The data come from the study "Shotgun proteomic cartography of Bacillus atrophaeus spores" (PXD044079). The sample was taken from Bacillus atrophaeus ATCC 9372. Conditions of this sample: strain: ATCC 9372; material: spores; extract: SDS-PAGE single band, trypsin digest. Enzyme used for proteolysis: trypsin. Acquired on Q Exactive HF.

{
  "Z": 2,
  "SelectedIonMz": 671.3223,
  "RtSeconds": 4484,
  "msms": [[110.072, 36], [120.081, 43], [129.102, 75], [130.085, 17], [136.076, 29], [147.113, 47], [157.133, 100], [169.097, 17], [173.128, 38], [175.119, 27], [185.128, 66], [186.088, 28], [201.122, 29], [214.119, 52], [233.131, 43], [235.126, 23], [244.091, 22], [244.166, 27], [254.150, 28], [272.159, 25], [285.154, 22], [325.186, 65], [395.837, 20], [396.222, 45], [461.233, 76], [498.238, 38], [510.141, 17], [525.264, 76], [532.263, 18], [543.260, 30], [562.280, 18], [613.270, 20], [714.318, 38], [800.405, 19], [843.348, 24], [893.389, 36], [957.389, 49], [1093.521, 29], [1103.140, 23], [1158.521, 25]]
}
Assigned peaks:
y(1) +K: 147.11
y(4) +GFM(ox): 498.24
y(5) +D: 613.27
y(6) +T: 714.32
y(7) +E: 843.35
y(8) +N: 957.39
b(2) +AL: 185.13
b(3) +S: 272.16
y(1)-H2O: 129.10
y(1)-NH3: 130.09
y(10)-CH4SO: 1093.52
b(3)-H2O: 254.15
a(2): 157.13
a(3): 244.17
Imm-F: 120.08
Putative peptide: ALSLNETDGFM(ox)K
Posterior probability: 99%
Modified residues: oxidation on M11; Error: +1.4 ppm; Taxon: Bacillus atrophaeus; Measured neutral mass: 1340.630 Da